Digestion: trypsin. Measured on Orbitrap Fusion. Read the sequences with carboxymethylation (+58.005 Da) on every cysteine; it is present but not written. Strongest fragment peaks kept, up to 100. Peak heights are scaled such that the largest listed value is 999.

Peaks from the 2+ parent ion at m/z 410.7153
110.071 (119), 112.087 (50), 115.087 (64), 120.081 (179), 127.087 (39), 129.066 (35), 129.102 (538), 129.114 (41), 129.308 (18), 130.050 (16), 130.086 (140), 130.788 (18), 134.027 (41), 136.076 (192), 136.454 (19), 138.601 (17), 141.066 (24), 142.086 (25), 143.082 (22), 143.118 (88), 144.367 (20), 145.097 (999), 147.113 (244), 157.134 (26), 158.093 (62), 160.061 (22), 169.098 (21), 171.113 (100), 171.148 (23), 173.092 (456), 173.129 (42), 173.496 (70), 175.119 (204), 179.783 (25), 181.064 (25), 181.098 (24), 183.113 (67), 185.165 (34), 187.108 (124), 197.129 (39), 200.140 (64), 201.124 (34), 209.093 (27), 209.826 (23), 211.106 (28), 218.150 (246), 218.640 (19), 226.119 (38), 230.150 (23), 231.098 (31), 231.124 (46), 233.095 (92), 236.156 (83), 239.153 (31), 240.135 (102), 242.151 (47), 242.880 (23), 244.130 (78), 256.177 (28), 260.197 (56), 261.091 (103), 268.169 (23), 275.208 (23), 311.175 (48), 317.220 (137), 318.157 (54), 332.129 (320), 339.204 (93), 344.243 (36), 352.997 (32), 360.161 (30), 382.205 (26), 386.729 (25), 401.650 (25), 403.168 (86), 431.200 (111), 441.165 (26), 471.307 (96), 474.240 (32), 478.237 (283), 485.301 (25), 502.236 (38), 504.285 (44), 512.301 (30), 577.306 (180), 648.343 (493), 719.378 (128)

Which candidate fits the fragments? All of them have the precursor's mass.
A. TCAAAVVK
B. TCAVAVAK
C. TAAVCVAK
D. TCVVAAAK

Answer: C (TAAVCVAK). Looking at matched b and y ions, we get 2 for A, 4 for B, 9 for C and 4 for D.

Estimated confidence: high
Peak assignments: internal AA-CO (115.087) | y1-H2O (129.102) | y1-NH3 (130.086) | internal AA (143.082) | internal AV-CO (143.118) | a2 (145.097) | y1 (147.113) | internal AV (171.113) | b2 (173.092) | y2-H2O (200.140) | y2-NH3 (201.124) | y2 (218.150) | b3-H2O (226.119) | internal VC-CO (233.095) | internal AAV (242.151) | b3 (244.130) | internal VC (261.091) | y3 (317.220) | internal AVC (332.129) | internal VCV (360.161) | internal AAVC (403.168) | internal AVCV (431.200) | y4 (478.237) | y5 (577.306) | y6 (648.343) | y7 (719.378)